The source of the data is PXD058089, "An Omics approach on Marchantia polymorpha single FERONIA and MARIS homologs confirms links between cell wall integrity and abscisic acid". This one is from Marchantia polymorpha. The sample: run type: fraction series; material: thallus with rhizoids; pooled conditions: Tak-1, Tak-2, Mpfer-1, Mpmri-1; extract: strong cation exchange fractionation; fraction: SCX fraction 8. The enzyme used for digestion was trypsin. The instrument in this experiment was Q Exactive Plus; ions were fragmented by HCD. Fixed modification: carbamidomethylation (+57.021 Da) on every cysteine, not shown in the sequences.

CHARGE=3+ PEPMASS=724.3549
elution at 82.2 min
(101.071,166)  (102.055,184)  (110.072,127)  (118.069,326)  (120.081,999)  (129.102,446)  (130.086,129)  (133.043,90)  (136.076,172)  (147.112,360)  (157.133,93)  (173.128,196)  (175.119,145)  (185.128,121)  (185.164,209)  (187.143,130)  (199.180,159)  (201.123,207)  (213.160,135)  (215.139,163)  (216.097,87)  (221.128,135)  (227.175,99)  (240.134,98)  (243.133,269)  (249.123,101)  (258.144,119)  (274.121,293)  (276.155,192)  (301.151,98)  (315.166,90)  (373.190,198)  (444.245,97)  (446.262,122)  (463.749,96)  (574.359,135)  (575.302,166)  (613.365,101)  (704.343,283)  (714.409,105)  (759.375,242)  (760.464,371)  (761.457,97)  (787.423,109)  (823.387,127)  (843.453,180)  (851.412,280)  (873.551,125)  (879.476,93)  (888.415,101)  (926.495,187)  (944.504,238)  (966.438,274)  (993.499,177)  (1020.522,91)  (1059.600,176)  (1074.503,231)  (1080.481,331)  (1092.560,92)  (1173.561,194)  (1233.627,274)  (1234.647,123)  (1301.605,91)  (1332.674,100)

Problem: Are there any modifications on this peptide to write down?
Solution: None.

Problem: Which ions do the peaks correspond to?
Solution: immonium F at 120.081 | y1-H2O at 129.102 | y1 at 147.112 | y9 at 1080.481 | y6 at 704.343 | y7 at 851.412 | y8 at 966.438 | b9 at 944.504 | y2 at 276.155 | b9-H2O at 926.495 | immonium E at 102.055 | b8 at 843.453 | y5 at 575.302 | immonium Q at 101.071 | y1-NH3 at 130.086 | y4 at 446.262 | y2-H2O at 258.144 | b7 at 714.409 | b6 at 613.365 | int(AQT) at 301.151 | b9-H2O++ at 463.749

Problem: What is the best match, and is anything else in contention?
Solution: KLAQTATETFNDFEEAVEK (firm)